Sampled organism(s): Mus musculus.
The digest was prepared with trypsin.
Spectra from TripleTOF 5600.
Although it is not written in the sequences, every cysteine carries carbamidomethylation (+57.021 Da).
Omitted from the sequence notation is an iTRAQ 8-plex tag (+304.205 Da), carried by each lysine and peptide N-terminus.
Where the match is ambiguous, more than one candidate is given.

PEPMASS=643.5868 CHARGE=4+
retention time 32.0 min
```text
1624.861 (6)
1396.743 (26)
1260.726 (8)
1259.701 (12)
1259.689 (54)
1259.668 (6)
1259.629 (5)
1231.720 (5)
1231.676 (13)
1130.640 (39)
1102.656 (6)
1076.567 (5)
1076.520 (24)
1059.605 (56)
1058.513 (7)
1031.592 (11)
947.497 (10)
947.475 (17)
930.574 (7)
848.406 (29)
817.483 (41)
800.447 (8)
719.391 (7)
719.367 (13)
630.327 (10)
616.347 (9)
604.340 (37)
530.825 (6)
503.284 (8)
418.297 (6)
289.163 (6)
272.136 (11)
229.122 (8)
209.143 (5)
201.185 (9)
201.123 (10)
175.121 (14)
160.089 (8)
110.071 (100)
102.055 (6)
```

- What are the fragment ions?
  175.121 → y1
289.163 → y2
503.284 → y4
604.340 → y5
719.367 → y6
848.406 → y7
947.475 → y8
1076.520 → y9
418.297 → b1
817.483 → b4
930.574 → b5
1059.605 → b6
1130.640 → b7
1259.689 → b8
1396.743 → b9
1624.861 → b11
272.136 → y2-17
1058.513 → y9-18
800.447 → b4-17
1102.656 → a7
102.055 → immonium E
110.071 → immonium H

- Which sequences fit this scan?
  LRQDLEAEHVEVEDTTLNR
Conf.: 99%

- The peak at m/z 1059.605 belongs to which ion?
  m/z 1059.605 is due to b6, that is, the first 6 residues (LRQDLE), charge 1+.

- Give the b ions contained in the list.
  b1, b4, b5, b6, b7, b8, b9 and b11.